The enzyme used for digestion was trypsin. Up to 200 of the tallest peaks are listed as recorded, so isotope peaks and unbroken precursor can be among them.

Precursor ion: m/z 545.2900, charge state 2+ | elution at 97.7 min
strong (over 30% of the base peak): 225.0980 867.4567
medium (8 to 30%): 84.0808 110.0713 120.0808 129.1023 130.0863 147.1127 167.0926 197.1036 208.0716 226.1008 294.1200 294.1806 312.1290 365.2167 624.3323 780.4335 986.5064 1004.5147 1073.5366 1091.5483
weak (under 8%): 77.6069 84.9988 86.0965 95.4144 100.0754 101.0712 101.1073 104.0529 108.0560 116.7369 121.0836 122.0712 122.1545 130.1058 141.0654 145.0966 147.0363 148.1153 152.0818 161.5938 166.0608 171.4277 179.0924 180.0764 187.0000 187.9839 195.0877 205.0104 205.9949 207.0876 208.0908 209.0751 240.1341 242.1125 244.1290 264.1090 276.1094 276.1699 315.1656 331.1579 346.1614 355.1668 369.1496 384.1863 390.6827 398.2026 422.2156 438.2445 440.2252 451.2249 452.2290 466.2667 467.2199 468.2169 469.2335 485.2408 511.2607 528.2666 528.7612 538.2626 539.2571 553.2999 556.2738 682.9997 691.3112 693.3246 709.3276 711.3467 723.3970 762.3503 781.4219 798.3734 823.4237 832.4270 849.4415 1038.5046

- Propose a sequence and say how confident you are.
  SHSGVASVAFK, 99%

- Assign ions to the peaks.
  Imm-K-NH3: 84.0808
Imm-K: 101.1073
Imm-H: 110.0713
Imm-F: 120.0808
Imm-F 13C: 121.0836
y1-H2O: 129.1023
y1-NH3: 130.0863
y1-H2O 13C: 130.1058
y1: 147.1127
y1 13C: 148.1153
a2: 197.1036
b2-H2O: 207.0876
b2-H2O 13C: 208.0908
b2: 225.0980
b2 13C: 226.1008
int SGV: 244.1290
y2-H2O: 276.1699
b3-H2O: 294.1200
y2: 294.1806
b3: 312.1290
int SGVA: 315.1656
y3: 365.2167
b4: 369.1496
a5: 440.2252
b5: 468.2169
a6: 511.2607
b6: 539.2571

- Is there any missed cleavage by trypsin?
  No.